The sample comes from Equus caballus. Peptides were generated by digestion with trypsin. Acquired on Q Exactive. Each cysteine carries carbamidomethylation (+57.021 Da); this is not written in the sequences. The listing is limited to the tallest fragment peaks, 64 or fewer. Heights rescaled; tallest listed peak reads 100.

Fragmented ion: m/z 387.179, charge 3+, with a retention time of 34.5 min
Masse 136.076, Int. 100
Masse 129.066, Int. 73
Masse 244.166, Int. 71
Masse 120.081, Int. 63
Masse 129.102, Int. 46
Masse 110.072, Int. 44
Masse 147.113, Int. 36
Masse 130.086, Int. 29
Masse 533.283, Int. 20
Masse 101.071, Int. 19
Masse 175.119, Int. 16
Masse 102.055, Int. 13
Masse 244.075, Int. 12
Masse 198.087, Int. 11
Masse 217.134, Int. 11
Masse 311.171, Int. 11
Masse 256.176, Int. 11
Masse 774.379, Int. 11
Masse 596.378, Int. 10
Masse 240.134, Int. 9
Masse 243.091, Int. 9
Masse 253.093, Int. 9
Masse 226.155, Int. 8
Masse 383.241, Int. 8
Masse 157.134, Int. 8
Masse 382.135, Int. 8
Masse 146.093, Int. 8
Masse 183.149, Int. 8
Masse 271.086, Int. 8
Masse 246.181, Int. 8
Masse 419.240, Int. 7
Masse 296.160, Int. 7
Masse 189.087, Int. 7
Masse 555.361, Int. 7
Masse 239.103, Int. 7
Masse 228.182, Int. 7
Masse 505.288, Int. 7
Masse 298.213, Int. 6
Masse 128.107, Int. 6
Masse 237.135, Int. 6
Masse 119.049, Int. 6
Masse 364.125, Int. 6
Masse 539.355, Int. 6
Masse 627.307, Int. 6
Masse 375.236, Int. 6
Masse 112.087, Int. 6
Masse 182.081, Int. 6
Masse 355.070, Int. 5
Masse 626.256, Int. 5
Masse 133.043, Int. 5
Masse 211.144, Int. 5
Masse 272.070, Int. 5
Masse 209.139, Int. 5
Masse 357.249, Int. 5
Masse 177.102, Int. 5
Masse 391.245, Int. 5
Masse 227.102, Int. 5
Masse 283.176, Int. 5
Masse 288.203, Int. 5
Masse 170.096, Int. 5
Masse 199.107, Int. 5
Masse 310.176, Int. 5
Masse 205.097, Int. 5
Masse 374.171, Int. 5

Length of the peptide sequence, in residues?
It has 9 residues.

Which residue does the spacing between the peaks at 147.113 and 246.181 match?
The gap is 99.068, which matches valine (V), residue mass 99.068.

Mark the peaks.
101.07 = a1, 102.06 = imm E, 110.07 = imm H, 120.08 = imm F, 129.10 = y1-18, 130.09 = y1-17, 133.04 = imm C(cam), 147.11 = y1, 246.18 = y2, 271.09 = b2-18, 272.07 = b2-17, 364.13 = internal EDH-18, 374.17 = internal PFE, 382.14 = internal EDH, 383.24 = y3, 626.26 = internal PFEDH, 627.31 = y5, 774.38 = y6

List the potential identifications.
{"QCPFEDHVK": 0.99}

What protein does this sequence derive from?
Albumin (ALB, P35747), residues 57 to 65; it is shared, with other genes numbering 1.

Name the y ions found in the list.
y1, y2, y3, y5 and y6.

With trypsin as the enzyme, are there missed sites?
Count: 0.